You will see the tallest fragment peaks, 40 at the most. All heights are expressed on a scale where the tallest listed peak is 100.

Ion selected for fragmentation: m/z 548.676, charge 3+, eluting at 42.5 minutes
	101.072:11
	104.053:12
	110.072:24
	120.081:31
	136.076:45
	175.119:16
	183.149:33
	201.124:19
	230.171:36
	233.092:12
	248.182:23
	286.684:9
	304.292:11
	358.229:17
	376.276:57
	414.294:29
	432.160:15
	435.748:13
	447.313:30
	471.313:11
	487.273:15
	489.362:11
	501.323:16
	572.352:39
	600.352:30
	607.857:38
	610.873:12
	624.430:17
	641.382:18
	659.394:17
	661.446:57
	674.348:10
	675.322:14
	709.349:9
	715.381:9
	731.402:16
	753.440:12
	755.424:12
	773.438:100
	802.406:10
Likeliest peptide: (+229.16)-SLAASNPILTAK(+229.16)
Confidence in the match: very high
Close rivals: none close
Formula: C68[13C]8H132N16[15N]2O21 | Calculated monoisotopic mass: 1643.0024 Da | Backbone bonds with an ion: 6 of 11 | From protein: Telomerase-binding protein EST1A (Smg6, A6HGP2) | Species: Rattus norvegicus
Peak labels: b6 (773.438), y4 (661.446), y1 (376.276), cleaved tag (230.171), y2 (447.313), b5-H2O (641.382), b5 (659.394), b3 (501.323), b6-H2O (755.424)
Likely co-fragmented peptide: (+229.16)-EQIMLQIEQER/3 at m/z 549.30, with y1 (175.119), b2 (487.273), b3 (600.352), y5 (674.348), b4 (731.402), y6 (802.406)

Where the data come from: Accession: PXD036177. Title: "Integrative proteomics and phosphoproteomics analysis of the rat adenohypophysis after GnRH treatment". The specimen is from Rattus norvegicus. The sample: material: adenohypophysis; multiplexed conditions: negative control and GnRH (gonadorelin) treated. Protein cleavage by trypsin. These are HCD spectra acquired on Q Exactive HF.